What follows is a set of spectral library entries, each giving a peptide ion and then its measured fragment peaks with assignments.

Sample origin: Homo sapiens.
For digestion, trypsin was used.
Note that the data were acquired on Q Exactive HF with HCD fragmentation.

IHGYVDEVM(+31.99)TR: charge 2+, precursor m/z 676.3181
110.072=70 imm H
129.102=6
138.066=3
143.118=3
158.093=2 y_1-NH3
166.061=55
167.092=3 int HG-CO
175.119=9 y_1
178.134=8
190.134=2
195.088=22 int HG
207.161=2
223.155=19 a_2
234.123=30
251.150=62 b_2
259.139=4 y_2-NH3
276.169=3 y_2
290.163=2 b_3-H2O
308.172=17 b_3
340.139=6
344.147=2 int VDE
358.151=8 int HGY
422.170=4 y_3-NH3
443.245=4
457.221=3 b_8^2
471.234=4 b_4
538.264=9 y_4
572.248=3
610.775=7 y_10-H2O^2
619.776=44 y_10^2
649.297=2 y_5-H2O
650.298=2
658.799=10
659.301=13
667.307=30 y_5
782.334=17 y_6
881.402=20 y_7
1044.467=21 y_8
1084.465=3 y_9-NH3
1101.487=100 y_9
Match probability: 90%